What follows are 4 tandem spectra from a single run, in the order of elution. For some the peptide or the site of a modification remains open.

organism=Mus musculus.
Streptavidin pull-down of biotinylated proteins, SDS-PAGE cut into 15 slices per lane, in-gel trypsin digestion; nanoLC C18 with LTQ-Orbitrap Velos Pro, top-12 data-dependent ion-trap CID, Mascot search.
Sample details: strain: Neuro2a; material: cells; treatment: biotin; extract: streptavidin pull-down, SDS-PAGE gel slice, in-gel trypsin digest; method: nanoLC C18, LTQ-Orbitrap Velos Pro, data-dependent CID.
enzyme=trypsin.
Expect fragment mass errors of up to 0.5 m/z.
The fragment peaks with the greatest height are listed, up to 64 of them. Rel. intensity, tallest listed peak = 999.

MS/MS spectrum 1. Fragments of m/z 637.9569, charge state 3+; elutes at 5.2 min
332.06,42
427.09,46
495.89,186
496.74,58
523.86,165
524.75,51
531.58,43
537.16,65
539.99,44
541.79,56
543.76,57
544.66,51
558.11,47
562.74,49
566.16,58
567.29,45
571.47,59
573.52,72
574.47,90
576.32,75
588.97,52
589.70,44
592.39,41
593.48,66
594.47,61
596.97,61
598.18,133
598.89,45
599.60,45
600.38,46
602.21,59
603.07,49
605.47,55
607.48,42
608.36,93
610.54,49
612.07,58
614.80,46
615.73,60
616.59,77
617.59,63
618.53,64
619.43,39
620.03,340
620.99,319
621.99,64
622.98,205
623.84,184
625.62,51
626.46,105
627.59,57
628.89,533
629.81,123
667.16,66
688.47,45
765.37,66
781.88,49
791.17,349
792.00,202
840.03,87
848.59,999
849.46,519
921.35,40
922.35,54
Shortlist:
#1 SQ[Deamidated]DPTHPSAPQEVTDSSK 45%
#2 SQDPTHPSAPQ[Deamidated]EVTDSSK 10%
The peaks do not settle the modification site.
Measured neutral mass: 1910.849 Da
Ions assigned (best match):
* 332.06 = b3+
* 495.89 = y9++
* 537.16 = y5+
* 574.47 = b11++
* 667.16 = b6+
* 765.37 = y7+
* 791.17 = y15++
* 840.03 = b16++
* 848.59 = y16++
* 922.35 = b9+

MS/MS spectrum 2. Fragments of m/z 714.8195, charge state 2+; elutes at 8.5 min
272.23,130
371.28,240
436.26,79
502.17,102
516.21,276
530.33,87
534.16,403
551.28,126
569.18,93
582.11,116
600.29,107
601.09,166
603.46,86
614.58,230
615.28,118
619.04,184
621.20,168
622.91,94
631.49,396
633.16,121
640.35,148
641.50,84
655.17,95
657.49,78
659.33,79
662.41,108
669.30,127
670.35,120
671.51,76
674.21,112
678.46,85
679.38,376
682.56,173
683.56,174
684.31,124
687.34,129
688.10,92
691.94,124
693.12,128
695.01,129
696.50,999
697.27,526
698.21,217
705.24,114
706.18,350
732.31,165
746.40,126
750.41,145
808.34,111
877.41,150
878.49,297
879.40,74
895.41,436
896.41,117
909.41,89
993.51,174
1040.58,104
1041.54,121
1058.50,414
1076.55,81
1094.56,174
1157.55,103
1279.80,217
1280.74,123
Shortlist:
#1 TVAVYSEQDTGQM 99%
PTMs: none
Monoisotopic mass: 1427.6239 Da
Measured neutral mass: 1427.624 Da
Cleavage: one end was not made by the enzyme
Ions assigned:
* 272.23 = b3+
* 371.28 = b4+
* 436.26 = y4+
* 534.16 = b5+ or y5-NH3+
* 551.28 = y5+
* 603.46 = b6-H2O+
* 679.38 = y6+
* 706.18 = p-H2O++
* 750.41 = b7+
* 808.34 = y7+
* 877.41 = y8-H2O+
* 878.49 = b8+
* 879.40 = b8+ isotope
* 895.41 = y8+
* 896.41 = y8+ isotope
* 993.51 = b9+
* 1058.50 = y9+
* 1076.55 = b10-H2O+
* 1094.56 = b10+
* 1157.55 = y10+

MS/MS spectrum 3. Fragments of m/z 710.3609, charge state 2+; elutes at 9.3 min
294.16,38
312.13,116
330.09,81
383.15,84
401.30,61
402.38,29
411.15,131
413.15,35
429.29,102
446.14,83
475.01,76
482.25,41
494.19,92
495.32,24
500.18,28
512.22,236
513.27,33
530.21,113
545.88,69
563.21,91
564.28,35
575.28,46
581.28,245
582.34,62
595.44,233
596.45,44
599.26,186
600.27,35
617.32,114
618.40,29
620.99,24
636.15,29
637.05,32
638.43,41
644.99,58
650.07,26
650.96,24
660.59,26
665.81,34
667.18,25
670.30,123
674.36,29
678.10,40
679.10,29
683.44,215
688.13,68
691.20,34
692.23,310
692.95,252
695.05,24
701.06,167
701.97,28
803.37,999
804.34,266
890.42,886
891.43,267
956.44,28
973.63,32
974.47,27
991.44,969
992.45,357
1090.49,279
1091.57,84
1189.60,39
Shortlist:
#1 ETVVTSPMEGTIR 99%
PTMs: none
Monoisotopic mass: 1418.7075 Da
Measured neutral mass: 1418.707 Da
Cleavage: one end was not made by the enzyme
Ions assigned:
* 312.13 = b3-H2O+
* 330.09 = b3+
* 401.30 = a4+
* 411.15 = b4-H2O+
* 429.29 = b4+
* 446.14 = y4+ or y8++
* 512.22 = b5-H2O+
* 530.21 = b5+
* 545.88 = y10++
* 575.28 = y5+
* 595.44 = y11++
* 599.26 = b6-H2O+
* 600.27 = b6-H2O+ isotope
* 617.32 = b6+
* 618.40 = b6+ isotope
* 803.37 = y7+
* 804.34 = y7+ isotope
* 890.42 = y8+
* 891.43 = y8+ isotope
* 956.44 = b9-H2O+
* 991.44 = y9+
* 992.45 = y9+ isotope
* 1090.49 = y10+
* 1091.57 = y10+ isotope
* 1189.60 = y11+

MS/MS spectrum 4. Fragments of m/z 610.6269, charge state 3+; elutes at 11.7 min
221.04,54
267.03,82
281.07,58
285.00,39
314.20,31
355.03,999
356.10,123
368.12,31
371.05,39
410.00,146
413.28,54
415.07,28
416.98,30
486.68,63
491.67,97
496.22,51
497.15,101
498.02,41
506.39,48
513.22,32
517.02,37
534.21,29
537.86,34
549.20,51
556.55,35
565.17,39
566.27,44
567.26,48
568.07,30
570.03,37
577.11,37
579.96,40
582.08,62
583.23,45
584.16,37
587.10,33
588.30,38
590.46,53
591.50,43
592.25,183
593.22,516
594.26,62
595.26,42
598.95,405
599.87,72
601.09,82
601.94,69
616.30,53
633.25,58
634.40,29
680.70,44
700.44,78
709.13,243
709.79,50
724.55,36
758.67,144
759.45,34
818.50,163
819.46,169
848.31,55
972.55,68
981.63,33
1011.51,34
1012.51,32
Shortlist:
#1 GANAVGYTNYPDN[Deamidated]VVFK 65%
#2 GANAVGYTN[Deamidated]YPDNVVFK 10%
The peaks do not settle the modification site.
Measured neutral mass: 1828.859 Da
Ions assigned (best match):
* 314.20 = b4+
* 410.00 = y7++
* 413.28 = b5+
* 491.67 = y8++
* 497.15 = b10-H2O++
* 598.95 = y10++
* 633.25 = b7+
* 634.40 = b7+ isotope
* 709.13 = y12++
* 758.67 = y13++
* 819.46 = y7+
* 848.31 = b9+
* 1011.51 = b10+